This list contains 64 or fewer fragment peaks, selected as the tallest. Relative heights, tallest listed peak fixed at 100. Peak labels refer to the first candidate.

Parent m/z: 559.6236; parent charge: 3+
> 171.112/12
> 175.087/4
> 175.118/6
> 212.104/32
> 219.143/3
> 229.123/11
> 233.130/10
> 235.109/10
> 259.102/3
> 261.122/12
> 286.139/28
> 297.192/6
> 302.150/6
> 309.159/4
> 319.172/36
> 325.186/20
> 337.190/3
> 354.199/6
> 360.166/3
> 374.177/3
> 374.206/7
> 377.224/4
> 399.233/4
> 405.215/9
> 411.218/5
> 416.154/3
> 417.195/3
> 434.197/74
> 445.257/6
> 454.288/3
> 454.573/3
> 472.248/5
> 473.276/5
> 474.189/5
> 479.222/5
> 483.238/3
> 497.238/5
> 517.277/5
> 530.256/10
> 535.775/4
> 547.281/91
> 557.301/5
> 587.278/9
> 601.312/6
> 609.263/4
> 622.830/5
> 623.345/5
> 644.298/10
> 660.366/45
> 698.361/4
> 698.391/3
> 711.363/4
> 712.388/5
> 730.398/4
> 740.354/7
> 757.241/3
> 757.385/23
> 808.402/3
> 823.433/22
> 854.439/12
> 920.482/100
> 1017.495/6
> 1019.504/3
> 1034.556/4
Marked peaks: y1 +R at 175.118 | y3 +GS at 319.172 | y4 +D at 434.197 | y5 +I at 547.281 | y6 +L at 660.366 | y7 +Y at 823.433 | y8 +P at 920.482 | y11++ +PNL at 622.830 | b2 +GL at 171.112 | b3 +D at 286.139 | b5 +FP at 530.256 | b6 +N at 644.298 | b7 +L at 757.385 | b8 +P at 854.439 | b9 +Y at 1017.495 | y3-NH3 at 302.150 | b7-NH3 at 740.354 | int PN at 212.104 | int PY at 261.122 | int PNL at 325.186 | int LPY at 374.206
Top hit: GLDFPNLPYLIDGSR
Match confidence: firm
Modified residues: none; Molecular formula: C77H117N19O23; Calculated mass: 1675.8570 Da; Precursor mass error: -4.8 ppm; Bond coverage: 12 of 14; Measured neutral mass: 1675.849 Da; Order taken from the database: G1-L2, G13-S14

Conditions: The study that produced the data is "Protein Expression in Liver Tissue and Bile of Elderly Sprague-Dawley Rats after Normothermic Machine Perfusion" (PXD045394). The sample originates from Rattus norvegicus. Recorded for this sample: strain: Sprague-Dawley; material: liver tissue. Digestion protease: trypsin. Run on impact II.